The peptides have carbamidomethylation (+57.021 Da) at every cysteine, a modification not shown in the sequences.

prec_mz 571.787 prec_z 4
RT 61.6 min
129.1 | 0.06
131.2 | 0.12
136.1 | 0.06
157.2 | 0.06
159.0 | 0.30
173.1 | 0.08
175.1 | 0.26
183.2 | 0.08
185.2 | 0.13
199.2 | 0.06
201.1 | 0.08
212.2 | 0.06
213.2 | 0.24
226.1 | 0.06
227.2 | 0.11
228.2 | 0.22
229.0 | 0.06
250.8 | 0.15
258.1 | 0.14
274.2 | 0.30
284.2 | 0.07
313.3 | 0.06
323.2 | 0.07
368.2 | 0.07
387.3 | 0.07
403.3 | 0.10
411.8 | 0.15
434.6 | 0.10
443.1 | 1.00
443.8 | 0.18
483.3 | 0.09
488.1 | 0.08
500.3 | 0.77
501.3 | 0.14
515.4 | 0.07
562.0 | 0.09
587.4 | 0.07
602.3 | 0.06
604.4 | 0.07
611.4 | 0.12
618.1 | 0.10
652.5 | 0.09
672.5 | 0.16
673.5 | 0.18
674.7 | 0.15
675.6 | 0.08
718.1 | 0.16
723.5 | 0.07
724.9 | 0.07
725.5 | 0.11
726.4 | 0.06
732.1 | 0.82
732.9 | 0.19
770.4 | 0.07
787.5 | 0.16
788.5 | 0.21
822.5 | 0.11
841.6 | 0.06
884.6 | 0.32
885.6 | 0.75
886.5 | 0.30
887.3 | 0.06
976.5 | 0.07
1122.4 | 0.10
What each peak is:
157.2 y1-H2O
159.0 imm. W
175.1 y1
228.2 b3
250.8 y4^2
274.2 y2
313.3 a4
323.2 b4-H2O
403.3 y3
411.8 y7^2
483.3 y4-NH3
500.3 y4
501.3 y4 M+1
562.0 y10^2
587.4 b6
611.4 y5-NH3
725.5 y6
726.4 y6 M+1
732.1 b13^2
822.5 y7
976.5 y9-NH3
1122.4 y10
Top hit: GGLLFVWHDHEGNPPQPEVR [almost certain]
Organism: Mycolicibacterium smegmatis | Neutral mass: 2283.119 Da | Residues whose order the peaks leave open: G1-L3, L4-V6, W7-H10, E11-N13, P15-Q16

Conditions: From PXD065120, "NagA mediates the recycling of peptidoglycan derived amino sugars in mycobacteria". Material from Mycolicibacterium smegmatis was analysed. The sample: material: whole cells; medium: Middlebrook 7H9; time: mid-exponential phase (OD600 0.8); genotype: wild type. Protein digestion was performed with trypsin. Acquired on Orbitrap Fusion. Fragments were measured at unit resolution, so match them within 0.5 m/z.